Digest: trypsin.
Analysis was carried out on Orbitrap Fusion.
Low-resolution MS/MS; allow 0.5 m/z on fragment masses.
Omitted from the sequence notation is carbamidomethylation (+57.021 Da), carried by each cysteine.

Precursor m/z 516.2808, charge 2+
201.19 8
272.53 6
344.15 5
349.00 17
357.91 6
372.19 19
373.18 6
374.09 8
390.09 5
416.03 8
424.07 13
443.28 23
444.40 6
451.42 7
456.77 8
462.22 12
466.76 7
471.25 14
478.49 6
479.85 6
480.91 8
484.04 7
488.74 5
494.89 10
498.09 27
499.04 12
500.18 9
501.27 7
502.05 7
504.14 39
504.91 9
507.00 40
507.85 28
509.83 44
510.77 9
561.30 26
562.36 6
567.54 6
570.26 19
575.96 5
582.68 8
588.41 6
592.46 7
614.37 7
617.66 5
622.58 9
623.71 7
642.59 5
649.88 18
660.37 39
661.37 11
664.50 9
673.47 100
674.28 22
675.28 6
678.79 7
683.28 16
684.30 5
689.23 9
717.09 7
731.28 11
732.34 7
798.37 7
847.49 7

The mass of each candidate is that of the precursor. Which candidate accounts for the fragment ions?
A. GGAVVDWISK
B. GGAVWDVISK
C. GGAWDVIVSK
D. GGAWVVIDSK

GGAWVVIDSK, labeled D.

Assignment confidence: 99%
Interpreted peaks:
y3: 349.00
y4: 462.22
y5: 561.30
y6: 660.37
b4: 372.19
b5: 471.25
b6: 570.26
b7: 683.28
b8: 798.37
a4: 344.15
p-18(2+): 507.00
b4+i: 373.18
y5+i: 562.36
y6+i: 661.37
b7+i: 684.30